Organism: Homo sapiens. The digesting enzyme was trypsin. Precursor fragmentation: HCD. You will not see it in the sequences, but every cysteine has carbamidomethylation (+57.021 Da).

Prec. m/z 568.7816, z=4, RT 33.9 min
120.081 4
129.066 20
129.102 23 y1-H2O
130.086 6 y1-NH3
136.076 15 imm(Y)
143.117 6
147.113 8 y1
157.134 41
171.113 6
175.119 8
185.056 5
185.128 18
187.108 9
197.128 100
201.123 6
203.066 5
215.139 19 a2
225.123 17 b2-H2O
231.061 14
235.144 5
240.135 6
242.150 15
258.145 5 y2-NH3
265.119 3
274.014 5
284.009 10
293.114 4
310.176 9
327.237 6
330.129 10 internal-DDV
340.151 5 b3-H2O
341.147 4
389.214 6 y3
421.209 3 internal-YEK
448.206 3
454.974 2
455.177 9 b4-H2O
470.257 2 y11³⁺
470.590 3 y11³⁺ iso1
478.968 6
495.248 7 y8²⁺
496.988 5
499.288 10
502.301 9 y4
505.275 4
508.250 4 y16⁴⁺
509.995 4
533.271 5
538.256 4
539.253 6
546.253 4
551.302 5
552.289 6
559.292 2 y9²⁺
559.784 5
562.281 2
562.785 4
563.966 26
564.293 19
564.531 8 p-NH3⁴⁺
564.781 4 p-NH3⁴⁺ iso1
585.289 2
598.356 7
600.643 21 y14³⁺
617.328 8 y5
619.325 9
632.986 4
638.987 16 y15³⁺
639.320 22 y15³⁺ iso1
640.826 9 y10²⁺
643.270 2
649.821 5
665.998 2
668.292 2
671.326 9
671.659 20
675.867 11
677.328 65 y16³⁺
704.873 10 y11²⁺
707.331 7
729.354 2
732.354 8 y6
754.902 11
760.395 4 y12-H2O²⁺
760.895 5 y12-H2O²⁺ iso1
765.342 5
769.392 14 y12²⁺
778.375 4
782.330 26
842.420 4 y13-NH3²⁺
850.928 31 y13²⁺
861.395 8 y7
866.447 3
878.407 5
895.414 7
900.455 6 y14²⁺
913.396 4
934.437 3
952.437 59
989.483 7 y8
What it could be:
1. EIDDVYEKYKKEDDLNQK (prob. 0.99)
Mods: none
Elemental formula: C99H154N24O37
Theoretical neutral mass: 2271.0907 Da
Precursor error: +2.9 ppm
Share of listed intensity explained: 39%
Cleavages seen: 15 of 17
Protein: Inhibitor of growth protein 2 (ING2, Q9H160)
Protein's organism: Homo sapiens
Precursor neutral mass: 2271.097 Da
Stretches of unproven order: E1-I2, N16-Q17